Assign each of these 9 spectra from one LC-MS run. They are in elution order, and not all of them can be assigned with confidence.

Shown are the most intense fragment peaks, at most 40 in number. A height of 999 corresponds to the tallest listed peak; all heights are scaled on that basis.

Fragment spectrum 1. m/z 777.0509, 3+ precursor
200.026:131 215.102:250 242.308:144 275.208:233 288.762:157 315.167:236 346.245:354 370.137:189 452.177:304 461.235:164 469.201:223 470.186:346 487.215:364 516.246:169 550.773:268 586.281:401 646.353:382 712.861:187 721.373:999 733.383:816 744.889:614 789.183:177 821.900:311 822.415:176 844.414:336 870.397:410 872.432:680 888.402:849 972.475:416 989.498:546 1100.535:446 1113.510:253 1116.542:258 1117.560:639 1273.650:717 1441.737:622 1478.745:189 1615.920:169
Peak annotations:
  721.373 y14^2
  888.402 b9
  733.383 y7
  1273.650 y12
  872.432 y17^2
  1117.560 y10
  1441.737 y14
  989.498 y9
  1100.535 y10-17
  972.475 y9-17
  870.397 b9-18
  586.281 b6
  646.353 y6
  487.215 b5
  346.245 y3
  470.186 b5-17
  844.414 y8-17
  550.773 y10-17^2
  1113.510 b12
  215.102 b2
  315.167 y6-17^2
  275.208 y2
  469.201 b5-18
  712.861 y14-17^2
Assignment: VN[Deamidated]GTNVTSNPAGVQQQSGQDAKK
Posterior probability: 98%
Competing matches: n/a
Modified residues: deamidation on N2
Formula: C94H157N31O38
Error: +0.1 ppm
Matched intensity: 78%
Bond coverage: 12 of 22

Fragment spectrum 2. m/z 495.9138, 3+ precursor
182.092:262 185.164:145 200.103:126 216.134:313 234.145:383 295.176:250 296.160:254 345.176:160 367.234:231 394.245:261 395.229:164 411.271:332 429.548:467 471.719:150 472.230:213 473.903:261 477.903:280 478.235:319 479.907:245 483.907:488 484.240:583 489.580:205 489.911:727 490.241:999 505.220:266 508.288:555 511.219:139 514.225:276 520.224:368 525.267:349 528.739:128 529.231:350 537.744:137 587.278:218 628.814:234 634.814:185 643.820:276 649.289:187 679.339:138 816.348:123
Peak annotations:
  490.241 prec-17^3
  489.911 prec-18^3
  508.288 b5-18
  429.548 y11^3
  234.145 y2
  529.231 y9-17^2
  525.267 y4
  216.134 y2-18
  643.820 y11^2
  182.092 b2-18
  394.245 b4-18
  296.160 b3-17
  295.176 b3-18
  587.278 y10^2
  472.230 b9-18^2
  634.814 y11-18^2
  395.229 b4-17
  345.176 y3-17
  471.719 y8-18^2
  679.339 y12^2
  537.744 y9^2
  528.739 y9-18^2
  200.103 b2
  816.348 b8-17
Assignment: QALVNPADKYQSK, carrying an aluminium ion in place of three protons (+23.958 Da) at an undetermined site
Posterior probability: 90%
Competing matches: n/a

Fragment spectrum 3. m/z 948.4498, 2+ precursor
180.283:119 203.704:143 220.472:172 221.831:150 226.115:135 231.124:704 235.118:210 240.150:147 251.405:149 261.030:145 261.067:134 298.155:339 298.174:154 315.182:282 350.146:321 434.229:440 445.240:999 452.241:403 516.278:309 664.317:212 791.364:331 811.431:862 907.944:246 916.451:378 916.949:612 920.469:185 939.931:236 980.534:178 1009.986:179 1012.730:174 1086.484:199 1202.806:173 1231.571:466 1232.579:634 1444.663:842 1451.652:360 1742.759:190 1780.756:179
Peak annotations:
  445.240 y5
  811.431 y9
  1232.579 y12 isotope
  1231.571 y12
  434.229 b3-18
  452.241 b3
  298.155 b2-17
  350.146 internal HPD
  516.278 y6
  315.182 b2
  664.317 b5
Assignment: WKHPDPYC[Carbamidomethyl]PPTAPGGSK via the M+1 peak
Posterior probability: 90%
Competing matches: n/a
Modified residues: carbamidomethylation on C8
Formula: C86H123N23O24S
Matched intensity: 44%
Bond coverage: 6 of 16

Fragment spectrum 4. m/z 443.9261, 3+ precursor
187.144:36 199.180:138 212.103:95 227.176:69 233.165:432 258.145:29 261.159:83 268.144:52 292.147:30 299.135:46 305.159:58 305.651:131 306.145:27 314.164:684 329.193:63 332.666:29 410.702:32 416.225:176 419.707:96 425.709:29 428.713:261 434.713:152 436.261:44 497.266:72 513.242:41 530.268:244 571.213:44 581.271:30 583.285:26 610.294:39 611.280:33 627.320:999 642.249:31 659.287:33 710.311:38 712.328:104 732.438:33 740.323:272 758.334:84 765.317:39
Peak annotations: none
Assignment: unassigned

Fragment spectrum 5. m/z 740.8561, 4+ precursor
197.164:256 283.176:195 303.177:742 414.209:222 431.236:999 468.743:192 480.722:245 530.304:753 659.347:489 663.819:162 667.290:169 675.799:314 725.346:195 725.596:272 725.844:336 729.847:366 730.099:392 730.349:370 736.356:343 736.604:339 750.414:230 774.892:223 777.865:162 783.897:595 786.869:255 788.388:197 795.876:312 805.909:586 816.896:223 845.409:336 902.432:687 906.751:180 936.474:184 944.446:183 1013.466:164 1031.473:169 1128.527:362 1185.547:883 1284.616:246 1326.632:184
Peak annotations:
  431.236 y4
  1185.547 y12
  530.304 y5
  303.177 y3
  902.432 y9
  805.909 y16^2
  659.347 y6
  1128.527 y11
  736.356 prec-18^4
  736.604 prec-17^4
  845.409 y8
  675.799 b11^2
  1284.616 y13
  750.414 b6
  414.209 y4-17
  788.388 y7
  468.743 b8^2
  936.474 b8
  1031.473 y10
  667.290 b11-17^2
  1013.466 y10-18
Assignment: KLLEEHADQFDPTKVGPEGGEEVQGAR with an aluminium ion in place of three protons (+23.958 Da); the site is not settled
Posterior probability: 90%
Competing matches: n/a

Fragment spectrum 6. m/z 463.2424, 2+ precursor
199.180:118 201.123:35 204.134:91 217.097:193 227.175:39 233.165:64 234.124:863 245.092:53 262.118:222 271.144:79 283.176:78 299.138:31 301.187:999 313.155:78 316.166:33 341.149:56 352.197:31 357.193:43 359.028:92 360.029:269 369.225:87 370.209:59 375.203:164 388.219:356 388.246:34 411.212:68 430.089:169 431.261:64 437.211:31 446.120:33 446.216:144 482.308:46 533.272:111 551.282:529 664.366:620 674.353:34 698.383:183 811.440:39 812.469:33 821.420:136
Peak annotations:
  301.187 y3
  234.124 a2
  664.366 y6
  551.282 y5
  388.219 y4
  262.118 b2
  375.203 b3
  533.272 y5-18
  204.134 y2
  283.176 y3-18
  370.209 y4-18
  245.092 b2-17
  357.193 b3-18
  811.440 y7
Assignment: NFLYSPGK
Posterior probability: 99%
Competing matches: n/a
Modified residues: none
Formula: C44H64N10O12
Error: -0.3 ppm
Matched intensity: 66%
Bond coverage: 6 of 7

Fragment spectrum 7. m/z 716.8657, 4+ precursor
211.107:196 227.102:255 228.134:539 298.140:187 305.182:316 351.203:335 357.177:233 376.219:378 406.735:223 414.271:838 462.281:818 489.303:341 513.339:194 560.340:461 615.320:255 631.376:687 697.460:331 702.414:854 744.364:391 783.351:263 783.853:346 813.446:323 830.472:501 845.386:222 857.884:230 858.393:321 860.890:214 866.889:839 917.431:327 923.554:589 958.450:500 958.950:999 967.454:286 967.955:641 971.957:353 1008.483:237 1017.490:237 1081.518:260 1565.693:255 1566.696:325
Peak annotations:
  958.950 b16-17^2
  702.414 y8
  631.376 y7
  967.955 b16^2 isotope
  228.134 b2
  830.472 y9
  958.450 b16-18^2
  560.340 y6
  376.219 y4
  783.853 b12^2 isotope
  489.303 y5
  1566.696 b12 isotope
  813.446 y9-17
  305.182 y3
  967.454 b16^2
  783.351 b12^2
  1565.693 b12
  227.102 internal EP
  1008.483 b17-17^2
  357.177 b3
  406.735 y9-18^2
  211.107 b2-17
Assignment: VQEVEWEERNHEPGLTVQAAALASAK via the M+2 peak
Posterior probability: 65%
Competing matches: VQEVEWEERN[Deamidated]HEPGLTVQAAALASAK via the M+1 peak 20%
Either deamidation, or the instrument picked a heavier isotope.

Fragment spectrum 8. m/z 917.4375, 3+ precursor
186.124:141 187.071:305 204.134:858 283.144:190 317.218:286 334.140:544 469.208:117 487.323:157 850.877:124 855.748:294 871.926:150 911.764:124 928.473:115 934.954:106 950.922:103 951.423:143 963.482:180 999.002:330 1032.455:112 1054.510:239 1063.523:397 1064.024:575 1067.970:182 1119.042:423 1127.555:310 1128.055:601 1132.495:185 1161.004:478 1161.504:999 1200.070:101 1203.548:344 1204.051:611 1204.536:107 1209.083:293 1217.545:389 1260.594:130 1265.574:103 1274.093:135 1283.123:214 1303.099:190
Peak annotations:
  204.134 y2
  1128.055 y21^2 isotope
  1064.024 y20^2 isotope
  334.140 b3
  1119.042 y21-17^2
  1063.523 y20^2
  999.002 y19^2
  1127.555 y21^2
  187.071 b2
  1209.083 y22^2
  317.218 y3
  1054.510 y20-18^2
  963.482 y18^2
  487.323 y5
  186.124 y2-18
  911.764 prec-17^3
  1200.070 y22-18^2
Assignment: GEFYQEAAILQNAINEAYAEGLIGK and a calcium ion in place of two protons (+37.947 Da), position not fixed by the fragments
Posterior probability: 40%
Competing matches: other 60%

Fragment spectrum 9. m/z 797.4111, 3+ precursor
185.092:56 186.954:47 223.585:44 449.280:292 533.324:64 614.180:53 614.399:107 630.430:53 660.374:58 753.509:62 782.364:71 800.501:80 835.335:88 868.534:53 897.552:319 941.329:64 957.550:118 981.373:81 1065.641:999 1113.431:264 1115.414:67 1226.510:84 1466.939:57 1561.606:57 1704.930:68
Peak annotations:
  1065.641 y11
  897.552 y9
  449.280 y9^2
  1113.431 b9
  614.399 y6
  835.335 b7
  1226.510 b10
  981.373 b8-17
  800.501 y8
  533.324 y11^2
  185.092 internal PS
Assignment: NLNN[Deamidated]C[Carbamidomethyl]FAYDLVPAPSVLAAALR
Posterior probability: 30%
Competing matches: NLN[Deamidated]NC[Carbamidomethyl]FAYDLVPAPSVLAAALR 30%; N[Deamidated]LNNC[Carbamidomethyl]FAYDLVPAPSVLAAALR 25%
These differ only in where the modification sits.

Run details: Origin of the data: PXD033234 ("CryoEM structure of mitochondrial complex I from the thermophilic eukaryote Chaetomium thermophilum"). Organism: Thermochaetoides thermophila. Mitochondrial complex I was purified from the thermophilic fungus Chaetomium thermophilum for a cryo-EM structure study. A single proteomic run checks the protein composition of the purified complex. Sample details: material: purified mitochondrial complex I. The proteins underwent trypsin digestion. Data were collected with HCD fragmentation on Orbitrap Fusion Lumos.